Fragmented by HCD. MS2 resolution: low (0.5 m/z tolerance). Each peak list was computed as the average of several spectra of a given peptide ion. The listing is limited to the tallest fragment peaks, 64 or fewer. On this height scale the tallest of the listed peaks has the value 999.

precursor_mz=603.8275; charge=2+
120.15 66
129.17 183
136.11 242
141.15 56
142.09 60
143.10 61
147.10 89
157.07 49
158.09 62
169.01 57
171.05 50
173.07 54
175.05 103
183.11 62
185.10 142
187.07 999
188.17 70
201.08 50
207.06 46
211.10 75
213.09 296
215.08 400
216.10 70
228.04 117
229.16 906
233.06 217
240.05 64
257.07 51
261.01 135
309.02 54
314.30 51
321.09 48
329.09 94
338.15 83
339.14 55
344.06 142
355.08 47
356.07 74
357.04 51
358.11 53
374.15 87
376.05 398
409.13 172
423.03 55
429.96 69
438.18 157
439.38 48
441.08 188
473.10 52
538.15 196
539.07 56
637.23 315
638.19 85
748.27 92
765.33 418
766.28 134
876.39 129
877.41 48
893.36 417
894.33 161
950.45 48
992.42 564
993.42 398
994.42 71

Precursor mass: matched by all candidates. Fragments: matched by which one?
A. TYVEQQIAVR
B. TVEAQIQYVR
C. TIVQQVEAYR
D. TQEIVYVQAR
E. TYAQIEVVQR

The answer is C.

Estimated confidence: 99%
Identified fragments:
mz,ion
175.05,y1
338.15,y2
409.13,y3
538.15,y4
637.23,y5
765.33,y6
893.36,y7
992.42,y8
215.08,b2
157.07,y1-H2O
158.09,y1-NH3
321.09,y2-NH3
748.27,y6-NH3
374.15,y6-H2O^2
876.39,y7-NH3
438.18,y7-H2O^2
187.07,a2
136.11,Imm-Y
539.07,y4 M+1
638.19,y5 M+1
766.28,y6 M+1
877.41,y7-NH3 M+1
894.33,y7 M+1
993.42,y8 M+1